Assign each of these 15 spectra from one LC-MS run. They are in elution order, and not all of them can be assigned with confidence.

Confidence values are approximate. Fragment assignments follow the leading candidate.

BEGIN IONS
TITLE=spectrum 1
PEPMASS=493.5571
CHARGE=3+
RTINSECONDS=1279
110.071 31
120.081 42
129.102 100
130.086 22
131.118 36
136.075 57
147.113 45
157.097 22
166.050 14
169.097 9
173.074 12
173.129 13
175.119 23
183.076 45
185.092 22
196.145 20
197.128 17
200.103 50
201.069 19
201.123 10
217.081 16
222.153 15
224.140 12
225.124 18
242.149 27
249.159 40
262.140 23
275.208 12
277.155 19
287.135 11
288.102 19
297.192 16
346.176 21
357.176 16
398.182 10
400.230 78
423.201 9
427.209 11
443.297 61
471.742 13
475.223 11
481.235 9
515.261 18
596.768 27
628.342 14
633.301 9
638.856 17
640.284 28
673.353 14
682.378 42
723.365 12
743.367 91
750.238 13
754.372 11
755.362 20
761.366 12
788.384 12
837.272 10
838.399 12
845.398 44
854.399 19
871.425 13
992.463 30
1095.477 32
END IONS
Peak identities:
ion	m/z
immonium F	120.081
y1-18	129.102
y1-17	130.086
y1	147.113
b2-17	183.076
b2	200.103
y4(2+)	222.153
y2	275.208
b3	287.135
internal-SPC	288.102
internal-PAK	297.192
y11(3+)	398.182
y8(2+)	423.201
y4	443.297
y11(2+)	596.768
y12(2+)	640.284
y6	673.353
y7	788.384
y8	845.398
y9	992.463
y10	1095.477
Leading candidate: AQSPCFGDDDPAKK, probability 0.99
Theoretical neutral mass: 1477.6507 Da
Error: -0.9 ppm
Measured neutral mass: 1477.649 Da
Order taken from the database: A1-Q2, P11-A12

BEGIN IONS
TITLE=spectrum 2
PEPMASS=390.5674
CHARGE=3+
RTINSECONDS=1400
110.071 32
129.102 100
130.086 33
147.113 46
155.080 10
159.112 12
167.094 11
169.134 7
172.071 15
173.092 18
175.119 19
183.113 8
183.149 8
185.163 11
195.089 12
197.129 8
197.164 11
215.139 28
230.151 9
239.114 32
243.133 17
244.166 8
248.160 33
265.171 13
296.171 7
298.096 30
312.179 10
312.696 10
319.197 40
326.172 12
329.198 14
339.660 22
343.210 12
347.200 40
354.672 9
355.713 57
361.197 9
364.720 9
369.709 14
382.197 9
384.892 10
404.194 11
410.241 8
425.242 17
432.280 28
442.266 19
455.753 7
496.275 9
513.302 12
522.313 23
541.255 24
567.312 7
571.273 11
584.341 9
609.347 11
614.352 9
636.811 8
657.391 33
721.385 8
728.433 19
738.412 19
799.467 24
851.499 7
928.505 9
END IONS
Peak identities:
ion	m/z
y1-18	129.102
y1-17	130.086
y1	147.113
internal-AT(-h2o)	155.080
internal-AT	173.092
internal-LE-28	215.139
y2-18	230.151
internal-LE	243.133
y2	248.160
y3	319.197
y7(2+)	329.198
y8-18(2+)	355.713
b8-17(2+)	361.197
y8(2+)	364.720
b8(2+)	369.709
precursor-17(3+)	384.892
b4-17	425.242
y4	432.280
b4	442.266
y10-18(2+)	455.753
b5-17	496.275
b5	513.302
b6-17	567.312
b6	584.341
y7	657.391
b8-17	721.385
y8	728.433
b8	738.412
y9	799.467
b9	851.499
y10	928.505
Leading candidate: KLEAAAT(-h2o)ALATK, probability 0.90
Theoretical neutral mass: 1168.6816 Da
Error: -1.0 ppm
Measured neutral mass: 1168.680 Da
Order taken from the database: K1-L2, T7-A8

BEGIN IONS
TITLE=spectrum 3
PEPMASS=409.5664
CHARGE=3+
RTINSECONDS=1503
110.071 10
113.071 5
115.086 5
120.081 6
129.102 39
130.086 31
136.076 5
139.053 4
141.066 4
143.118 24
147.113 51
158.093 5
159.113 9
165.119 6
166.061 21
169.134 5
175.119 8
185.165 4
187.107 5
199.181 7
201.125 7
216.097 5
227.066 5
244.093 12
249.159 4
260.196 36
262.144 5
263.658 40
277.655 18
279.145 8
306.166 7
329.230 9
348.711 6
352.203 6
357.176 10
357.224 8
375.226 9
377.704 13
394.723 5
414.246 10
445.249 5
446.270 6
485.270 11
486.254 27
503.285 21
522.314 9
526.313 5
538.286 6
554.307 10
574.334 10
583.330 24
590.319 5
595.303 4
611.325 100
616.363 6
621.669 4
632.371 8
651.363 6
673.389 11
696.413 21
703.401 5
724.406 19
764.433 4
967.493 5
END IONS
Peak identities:
ion	m/z
internal-GT(-h2o)-28	113.071
y1-18	129.102
y1-17	130.086
internal-GT(-h2o)	141.066
y1	147.113
internal-SI	201.125
internal-QD-28	216.097
internal-QD	244.093
y2	260.196
b6(2+)	277.655
b7(2+)	306.166
a3	329.230
internal-IQD	357.176
b3	357.224
y3	375.226
b4	414.246
y4-18	485.270
y4-17	486.254
y4	503.285
b6	554.307
a7	583.330
b7	611.325
y5	616.363
y6	673.389
a8	696.413
b8	724.406
b10	967.493
Leading candidate: RSIGT(-h2o)GGIQDLK, probability 0.85
Theoretical neutral mass: 1225.6779 Da
Error: -0.4 ppm
Measured neutral mass: 1225.677 Da
Order taken from the database: R1-I3, T5-G6

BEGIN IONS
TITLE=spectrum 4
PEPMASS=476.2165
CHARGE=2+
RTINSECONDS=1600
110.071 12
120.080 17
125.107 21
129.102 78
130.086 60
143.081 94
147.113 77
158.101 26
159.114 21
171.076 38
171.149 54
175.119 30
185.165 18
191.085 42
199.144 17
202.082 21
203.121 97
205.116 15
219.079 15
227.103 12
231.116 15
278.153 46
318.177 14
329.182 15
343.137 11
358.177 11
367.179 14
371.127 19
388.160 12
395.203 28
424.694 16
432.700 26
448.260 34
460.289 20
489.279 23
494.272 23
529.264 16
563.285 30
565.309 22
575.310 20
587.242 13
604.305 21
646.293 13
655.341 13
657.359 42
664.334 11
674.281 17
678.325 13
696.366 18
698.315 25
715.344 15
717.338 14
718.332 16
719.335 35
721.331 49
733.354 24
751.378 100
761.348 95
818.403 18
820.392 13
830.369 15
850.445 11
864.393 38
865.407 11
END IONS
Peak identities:
ion	m/z
y1-18	129.102
y1-17	130.086
y1	147.113
a2	191.085
b2	219.079
y2	278.153
y7-18(2+)	358.177
y7(2+)	367.179
y8(2+)	432.700
y4	448.260
y5	563.285
y6	664.334
b7	674.281
y7-18	715.344
y7	733.354
y8	864.393
Leading candidate: SMS(-h2o)TDGLMK, probability 0.85; else SMST(-h2o)DGLMK, probability 0.05
Theoretical neutral mass: 950.4201 Da
Error: -1.8 ppm
Measured neutral mass: 950.418 Da
Order taken from the database: G6-L7

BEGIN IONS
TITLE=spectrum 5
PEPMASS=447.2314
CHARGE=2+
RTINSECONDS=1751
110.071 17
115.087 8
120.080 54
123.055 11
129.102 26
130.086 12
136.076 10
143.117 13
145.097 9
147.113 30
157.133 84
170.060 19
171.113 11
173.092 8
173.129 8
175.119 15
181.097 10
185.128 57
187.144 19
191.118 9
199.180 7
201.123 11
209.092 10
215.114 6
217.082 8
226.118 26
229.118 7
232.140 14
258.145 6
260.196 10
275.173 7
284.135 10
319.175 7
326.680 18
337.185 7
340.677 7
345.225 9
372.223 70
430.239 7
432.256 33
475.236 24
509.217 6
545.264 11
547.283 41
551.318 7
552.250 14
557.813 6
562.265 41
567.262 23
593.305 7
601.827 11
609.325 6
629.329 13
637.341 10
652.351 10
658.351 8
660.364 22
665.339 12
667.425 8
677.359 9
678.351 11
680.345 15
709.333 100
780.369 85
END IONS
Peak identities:
ion	m/z
immonium F	120.080
y1-18	129.102
y1-17	130.086
y1	147.113
a2	157.133
b2	185.128
internal-PQ	226.118
y2-17	258.145
y2	275.173
y3	372.223
y4	475.236
y5	562.265
y6	709.333
y7	780.369
Leading candidate: IAFSCPQK, probability 0.99
Theoretical neutral mass: 892.4477 Da
Error: +0.6 ppm
Measured neutral mass: 892.448 Da
Order taken from the database: none

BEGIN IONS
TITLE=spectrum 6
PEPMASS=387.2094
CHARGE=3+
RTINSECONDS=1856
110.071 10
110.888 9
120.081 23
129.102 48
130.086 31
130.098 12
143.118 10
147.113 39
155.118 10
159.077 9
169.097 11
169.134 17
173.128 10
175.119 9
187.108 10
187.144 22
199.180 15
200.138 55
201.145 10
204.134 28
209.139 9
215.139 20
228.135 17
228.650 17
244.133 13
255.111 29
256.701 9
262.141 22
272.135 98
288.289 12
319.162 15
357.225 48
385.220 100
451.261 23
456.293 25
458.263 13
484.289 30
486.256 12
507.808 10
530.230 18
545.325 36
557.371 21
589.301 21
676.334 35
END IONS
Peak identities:
ion	m/z
y1-18	129.102
y1-17	130.086
y1	147.113
internal-VS-18	169.097
internal-VS	187.108
y2-18	244.133
b2-17	255.111
y2	262.141
b2	272.135
a3	357.225
b3	385.220
a4	456.293
y4	458.263
b4	484.289
y5	589.301
y6	676.334
Leading candidate: DRIVSMT(-h2o)LDK, probability 0.80
Measured neutral mass: 1158.606 Da

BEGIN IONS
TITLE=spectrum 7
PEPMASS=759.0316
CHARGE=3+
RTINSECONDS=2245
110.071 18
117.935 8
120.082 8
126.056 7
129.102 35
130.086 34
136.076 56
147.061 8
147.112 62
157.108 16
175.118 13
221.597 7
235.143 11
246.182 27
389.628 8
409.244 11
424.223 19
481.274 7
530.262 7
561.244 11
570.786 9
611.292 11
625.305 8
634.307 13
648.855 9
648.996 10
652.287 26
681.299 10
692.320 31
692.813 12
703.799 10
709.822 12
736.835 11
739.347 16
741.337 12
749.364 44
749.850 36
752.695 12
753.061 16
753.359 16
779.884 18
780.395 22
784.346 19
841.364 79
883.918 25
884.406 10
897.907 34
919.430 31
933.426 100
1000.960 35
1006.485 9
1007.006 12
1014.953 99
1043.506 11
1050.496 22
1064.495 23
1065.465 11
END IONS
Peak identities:
ion	m/z
y1-18	129.102
y1-17	130.086
immonium Y	136.076
y1	147.112
y2	246.182
y3	409.244
b8(2+)	530.262
b10(2+)	652.287
precursor-18(3+)	752.695
b12(2+)	784.346
b13(2+)	841.364
b14(2+)	897.907
b15(2+)	933.426
b16(2+)	1014.953
y17-18(2+)	1050.496
b17(2+)	1064.495
Leading candidate: RPVQMMC(cam)REDTYNLAYVK selected as M+1, probability 0.90
Theoretical neutral mass: 2273.0755 Da
Measured neutral mass: 2274.073 Da (M+1 peak)
Order taken from the database: R1-R8, E9-D10, T11-Y12

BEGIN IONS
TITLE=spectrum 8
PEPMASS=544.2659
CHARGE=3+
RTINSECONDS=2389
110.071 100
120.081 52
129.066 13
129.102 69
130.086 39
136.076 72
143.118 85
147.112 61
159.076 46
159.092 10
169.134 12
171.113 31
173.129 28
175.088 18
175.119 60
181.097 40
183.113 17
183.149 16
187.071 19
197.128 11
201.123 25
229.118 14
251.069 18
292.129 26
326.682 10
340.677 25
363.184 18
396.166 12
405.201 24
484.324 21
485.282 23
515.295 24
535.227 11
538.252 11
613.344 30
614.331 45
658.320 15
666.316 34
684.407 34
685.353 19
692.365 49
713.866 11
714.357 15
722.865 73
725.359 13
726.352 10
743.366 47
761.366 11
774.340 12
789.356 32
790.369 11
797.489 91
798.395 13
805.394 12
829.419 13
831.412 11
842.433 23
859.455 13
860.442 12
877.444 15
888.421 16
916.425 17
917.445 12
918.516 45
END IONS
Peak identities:
ion	m/z
a2	159.076
y1	175.119
b2	187.071
y7-18(2+)	363.184
y5	485.282
y6	614.331
b6	658.320
y12(2+)	666.316
y13-18(2+)	713.866
y13-17(2+)	714.357
y13(2+)	722.865
y7-18	725.359
y7	743.366
b7	789.356
y8	842.433
b8	888.421
Leading candidate: DALDRSMVEEGT(-h2o)GLR, probability 0.80
Measured neutral mass: 1629.776 Da

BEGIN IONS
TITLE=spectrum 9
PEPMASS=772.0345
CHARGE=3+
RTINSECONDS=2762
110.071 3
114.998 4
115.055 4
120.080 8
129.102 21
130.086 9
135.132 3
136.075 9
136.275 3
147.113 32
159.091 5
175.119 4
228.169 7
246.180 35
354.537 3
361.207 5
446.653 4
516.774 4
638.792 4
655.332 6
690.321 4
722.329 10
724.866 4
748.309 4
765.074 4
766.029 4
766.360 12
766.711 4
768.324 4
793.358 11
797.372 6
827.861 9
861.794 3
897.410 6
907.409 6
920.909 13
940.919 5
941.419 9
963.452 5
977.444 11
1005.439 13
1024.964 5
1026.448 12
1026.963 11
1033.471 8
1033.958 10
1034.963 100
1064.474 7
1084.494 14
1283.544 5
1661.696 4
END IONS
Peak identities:
ion	m/z
y1-18	129.102
y1-17	130.086
immonium Y	136.075
y1	147.113
immonium W	159.091
y2-18	228.169
y2	246.180
y3	361.207
y10(2+)	655.332
b6	722.329
precursor-18(3+)	766.029
precursor-17(3+)	766.360
b7	793.358
b14(2+)	827.861
b15(2+)	920.909
y16(2+)	941.419
b16(2+)	977.444
b9	1005.439
b17-17(2+)	1026.448
b17(2+)	1034.963
b18(2+)	1084.494
b11	1283.544
Leading candidate: RYICGEAPDYDRSQWLDVK, probability 0.99
Theoretical neutral mass: 2313.0848 Da
Error: -1.4 ppm
Measured neutral mass: 2313.082 Da
Order taken from the database: R1-I3, C4-E6, P8-D9, Y10-D11, R12-Q14

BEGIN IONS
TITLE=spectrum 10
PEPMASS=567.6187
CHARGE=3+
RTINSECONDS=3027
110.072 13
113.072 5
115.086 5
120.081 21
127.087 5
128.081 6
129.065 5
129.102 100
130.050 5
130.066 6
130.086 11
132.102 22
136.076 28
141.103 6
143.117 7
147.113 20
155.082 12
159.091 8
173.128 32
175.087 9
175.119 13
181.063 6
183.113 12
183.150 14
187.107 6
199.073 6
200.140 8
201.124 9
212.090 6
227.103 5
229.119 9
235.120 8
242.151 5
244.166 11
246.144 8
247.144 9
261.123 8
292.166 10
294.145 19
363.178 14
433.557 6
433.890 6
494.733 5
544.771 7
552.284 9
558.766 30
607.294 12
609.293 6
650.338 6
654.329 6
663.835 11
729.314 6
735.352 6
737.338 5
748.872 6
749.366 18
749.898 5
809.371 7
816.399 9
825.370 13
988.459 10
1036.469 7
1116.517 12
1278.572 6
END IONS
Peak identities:
ion	m/z
immonium H	110.072
y1	132.102
immonium Y	136.076
immonium W	159.091
y2-17	229.119
y2	246.144
b2	292.166
internal-PHQ	363.178
b7(2+)	494.733
b4	552.284
b8(2+)	558.766
b9(2+)	607.294
b10(2+)	663.835
b5-17	737.338
internal-PYW(ox)PHQ	825.370
b7	988.459
b8	1116.517
Leading candidate: KYPYW(ox)PHQPIENL, probability 0.50; else KYPYWPH(ox)QPIENL, probability 0.10; else KYPYWP(ox)HQPIENL, probability 0.10
Measured neutral mass: 1699.834 Da

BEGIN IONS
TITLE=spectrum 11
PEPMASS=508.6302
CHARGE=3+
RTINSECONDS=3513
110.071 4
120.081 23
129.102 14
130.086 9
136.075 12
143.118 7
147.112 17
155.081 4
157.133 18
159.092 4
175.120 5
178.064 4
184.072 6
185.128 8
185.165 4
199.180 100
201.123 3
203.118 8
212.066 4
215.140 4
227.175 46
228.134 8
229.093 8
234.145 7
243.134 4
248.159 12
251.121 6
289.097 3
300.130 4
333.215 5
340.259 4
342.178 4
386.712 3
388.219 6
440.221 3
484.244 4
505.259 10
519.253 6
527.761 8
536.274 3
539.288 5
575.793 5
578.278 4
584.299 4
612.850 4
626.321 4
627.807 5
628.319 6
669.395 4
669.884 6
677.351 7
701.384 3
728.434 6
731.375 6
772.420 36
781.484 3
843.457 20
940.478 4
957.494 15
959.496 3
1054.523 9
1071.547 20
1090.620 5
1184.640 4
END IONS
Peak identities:
ion	m/z
y1-18	129.102
y1-17	130.086
y1	147.112
internal-AT(-h2o)	155.081
a2	199.180
b2	227.175
internal-IN	228.134
internal-NN	229.093
y2	234.145
internal-NNA	300.130
y3	333.215
b3	340.259
internal-INN	342.178
y8(2+)	386.712
y5	505.259
y11-17(2+)	527.761
y11(2+)	536.274
y12-17(2+)	584.299
y7	701.384
y8	772.420
y9	843.457
y10-17	940.478
y10	957.494
y11-17	1054.523
y11	1071.547
y12	1184.640
Leading candidate: LLLINNAAT(-h2o)LGDVSK, probability 0.85
Theoretical neutral mass: 1522.8719 Da
Error: -2.0 ppm
Measured neutral mass: 1522.869 Da
Order taken from the database: T9-L10, G11-D12

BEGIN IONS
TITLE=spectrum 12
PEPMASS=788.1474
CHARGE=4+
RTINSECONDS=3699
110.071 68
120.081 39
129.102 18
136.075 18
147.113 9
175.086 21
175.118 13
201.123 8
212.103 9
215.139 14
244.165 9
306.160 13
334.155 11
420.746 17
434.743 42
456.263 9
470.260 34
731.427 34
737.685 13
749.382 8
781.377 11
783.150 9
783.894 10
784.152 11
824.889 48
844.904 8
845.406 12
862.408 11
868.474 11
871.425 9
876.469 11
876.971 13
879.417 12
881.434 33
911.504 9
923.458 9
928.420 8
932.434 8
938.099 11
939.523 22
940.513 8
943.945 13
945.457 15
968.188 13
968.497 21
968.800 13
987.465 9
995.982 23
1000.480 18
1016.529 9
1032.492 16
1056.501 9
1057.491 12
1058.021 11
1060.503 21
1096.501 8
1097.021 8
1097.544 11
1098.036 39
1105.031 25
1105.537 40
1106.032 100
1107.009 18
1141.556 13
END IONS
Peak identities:
ion	m/z
immonium H	110.071
immonium Y	136.075
y1	175.118
internal-PN	212.103
b7(2+)	434.743
b8(2+)	470.260
b6	731.427
y17(3+)	737.685
precursor-17(4+)	783.894
b7	868.474
y13(2+)	879.417
y7	923.458
b8	939.523
y14(2+)	943.945
y15(2+)	1000.480
y16(2+)	1057.491
y17-18(2+)	1097.021
b18-17(2+)	1105.537
y17(2+)	1106.032
y18(2+)	1141.556
Leading candidate: YRGIIQHAPNLENIELYW(ox)NSYNNRR, probability 0.35
Measured neutral mass: 3148.560 Da

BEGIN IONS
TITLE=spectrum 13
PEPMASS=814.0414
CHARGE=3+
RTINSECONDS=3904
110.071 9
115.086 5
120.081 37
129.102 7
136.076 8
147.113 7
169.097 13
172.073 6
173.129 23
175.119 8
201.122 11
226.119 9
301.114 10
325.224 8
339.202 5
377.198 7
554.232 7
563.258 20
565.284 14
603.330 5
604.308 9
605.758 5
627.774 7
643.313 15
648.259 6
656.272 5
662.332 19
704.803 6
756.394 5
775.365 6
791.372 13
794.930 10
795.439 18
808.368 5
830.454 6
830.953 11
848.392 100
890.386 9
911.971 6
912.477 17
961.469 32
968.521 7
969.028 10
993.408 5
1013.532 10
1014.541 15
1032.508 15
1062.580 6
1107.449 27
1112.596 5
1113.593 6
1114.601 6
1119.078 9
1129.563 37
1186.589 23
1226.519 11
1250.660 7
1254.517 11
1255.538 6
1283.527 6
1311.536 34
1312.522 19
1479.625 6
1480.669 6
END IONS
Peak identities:
ion	m/z
immonium F	120.081
internal-PA	169.097
y1	175.119
internal-GPA	226.119
internal-GPAL	339.202
y3	377.198
b10(2+)	554.232
y5	563.258
y11(2+)	565.284
b5	603.330
b11(2+)	627.774
b6-17	643.313
b12(2+)	656.272
y6	662.332
b13(2+)	704.803
b7	775.365
y7	791.372
precursor-17(3+)	808.368
y8	848.392
b8	890.386
y9	961.469
b9	993.408
y10	1032.508
b10	1107.449
y11	1129.563
y12	1186.589
a11	1226.519
b11	1254.517
b12	1311.536
b14	1479.625
Leading candidate: FGRELGDDCNFGPALGEVGEAMR, probability 0.99
Theoretical neutral mass: 2439.0947 Da
Error: +3.1 ppm
Measured neutral mass: 2439.102 Da
Order taken from the database: F1-L5, G6-D7, G19-E20, A21-M22

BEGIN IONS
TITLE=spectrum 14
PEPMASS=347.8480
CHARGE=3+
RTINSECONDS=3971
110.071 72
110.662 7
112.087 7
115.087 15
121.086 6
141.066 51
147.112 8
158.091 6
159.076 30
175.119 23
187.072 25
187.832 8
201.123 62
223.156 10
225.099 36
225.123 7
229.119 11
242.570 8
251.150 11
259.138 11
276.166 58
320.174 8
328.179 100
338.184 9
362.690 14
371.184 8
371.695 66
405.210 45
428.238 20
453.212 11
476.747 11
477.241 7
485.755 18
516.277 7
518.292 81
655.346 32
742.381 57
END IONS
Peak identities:
ion	m/z
immonium H	110.071
immonium R-17	112.087
y1-17	158.091
a2	159.076
y1	175.119
b2	187.072
internal-LS	201.123
internal-HI-28	223.156
internal-SH	225.099
internal-DL	229.119
internal-HI	251.150
y2-17	259.138
y2	276.166
internal-LSH-18	320.174
y5(2+)	328.179
internal-LSH	338.184
y6-18(2+)	362.690
y6(2+)	371.695
y3	405.210
y7(2+)	428.238
y8-18(2+)	476.747
y8-17(2+)	477.241
y8(2+)	485.755
y4	518.292
y5	655.346
y6	742.381
Leading candidate: ADLSHIETR, probability 0.99
Theoretical neutral mass: 1040.5251 Da
Error: -2.8 ppm
Measured neutral mass: 1040.522 Da
Order taken from the database: none

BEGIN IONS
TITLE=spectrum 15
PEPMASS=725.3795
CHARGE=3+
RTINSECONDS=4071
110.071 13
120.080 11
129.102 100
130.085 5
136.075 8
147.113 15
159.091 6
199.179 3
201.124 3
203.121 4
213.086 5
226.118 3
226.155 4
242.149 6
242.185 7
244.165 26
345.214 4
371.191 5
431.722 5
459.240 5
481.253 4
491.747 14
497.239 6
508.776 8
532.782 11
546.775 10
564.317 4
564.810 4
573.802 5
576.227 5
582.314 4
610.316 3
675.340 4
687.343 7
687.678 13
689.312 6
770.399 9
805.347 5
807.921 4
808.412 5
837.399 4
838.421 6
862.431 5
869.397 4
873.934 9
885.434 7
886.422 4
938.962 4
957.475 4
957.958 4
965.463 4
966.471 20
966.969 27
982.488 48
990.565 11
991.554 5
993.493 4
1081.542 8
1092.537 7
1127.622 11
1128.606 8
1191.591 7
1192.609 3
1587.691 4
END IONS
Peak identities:
ion	m/z
immonium F	120.080
y1-18	129.102
y1-17	130.085
y1	147.113
b8(2+)	431.722
y8(2+)	491.747
b9(2+)	497.239
b10(2+)	546.775
internal-PDFSE	576.227
y10-17(2+)	582.314
internal-PDFSEL	689.312
y6	770.399
b8	862.431
y7	885.434
y8-17	965.463
y8-17+i	966.471
y8	982.488
b9	993.493
y9	1081.542
b10	1092.537
b11	1191.591
Leading candidate: KFGSNKAEMVVPDFSELFK selected as M+1, probability 0.90
Theoretical neutral mass: 2172.0925 Da
Measured neutral mass: 2173.117 Da (M+1 peak)
Order taken from the database: K1-E8, F14-F18

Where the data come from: The study covers Homo sapiens and Mus musculus. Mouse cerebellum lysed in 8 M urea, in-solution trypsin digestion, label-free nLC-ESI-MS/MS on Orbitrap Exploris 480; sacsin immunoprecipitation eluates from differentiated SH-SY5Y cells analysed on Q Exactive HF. Proteolysis was carried out with trypsin. Ions fragmented via HCD.